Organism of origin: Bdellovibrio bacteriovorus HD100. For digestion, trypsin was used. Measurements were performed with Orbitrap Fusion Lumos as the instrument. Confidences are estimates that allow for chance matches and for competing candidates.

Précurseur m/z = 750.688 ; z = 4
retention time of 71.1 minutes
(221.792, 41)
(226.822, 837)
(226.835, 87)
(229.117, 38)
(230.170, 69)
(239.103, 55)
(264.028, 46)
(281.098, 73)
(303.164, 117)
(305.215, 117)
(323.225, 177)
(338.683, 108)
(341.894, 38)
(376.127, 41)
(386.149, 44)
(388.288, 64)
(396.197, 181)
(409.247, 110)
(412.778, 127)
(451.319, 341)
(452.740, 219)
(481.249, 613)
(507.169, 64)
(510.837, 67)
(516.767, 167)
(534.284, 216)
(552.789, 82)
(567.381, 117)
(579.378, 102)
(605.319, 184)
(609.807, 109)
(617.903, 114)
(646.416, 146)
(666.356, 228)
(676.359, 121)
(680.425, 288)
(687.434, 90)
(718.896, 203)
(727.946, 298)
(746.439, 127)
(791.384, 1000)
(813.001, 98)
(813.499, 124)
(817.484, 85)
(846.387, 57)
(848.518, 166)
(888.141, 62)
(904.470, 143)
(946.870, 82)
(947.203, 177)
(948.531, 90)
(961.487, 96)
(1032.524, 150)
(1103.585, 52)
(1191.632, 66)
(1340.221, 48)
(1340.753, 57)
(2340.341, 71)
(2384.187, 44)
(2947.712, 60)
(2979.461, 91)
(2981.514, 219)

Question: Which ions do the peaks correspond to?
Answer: y(1) +K[+304.2071] 451.32, y(2) +Q 579.38, y(3) +T 680.43, y(4) +H 817.48, y(4)(2+) 409.25, y(8) 1191.63, b(2)(2+) +[+304.2071]-SK[+304.2071] 412.78, b(4)(2+) +PV 510.84, b(5)(2+) +L 567.38, b(6)(2+) +T 617.90, b(7)(2+) +G 646.42, b(8)(2+) +Y 727.95, b(10)(2+) +IG 813.00, b(11)(2+) +A 848.52, precursor-17(4+) 746.44, cleaved tag 305.22, b(10)(2+) iso1 813.50

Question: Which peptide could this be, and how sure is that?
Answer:
  [+304.2071]-SK[+304.2071]PVLTGYIGAIDSTAHTQK[+304.2071], 99%
Apparently also in the isolation window: [+304.2071]-NDAADLGAAGGMGGMGGM[+15.9949]GGMM, charge 3, m/z 750.32; its peaks: y(2) 281.10, b(2) 534.28, b(3) 605.32, b(4) 676.36, b(5) 791.38, b(6) 904.47, b(7) 961.49, b(8) 1032.52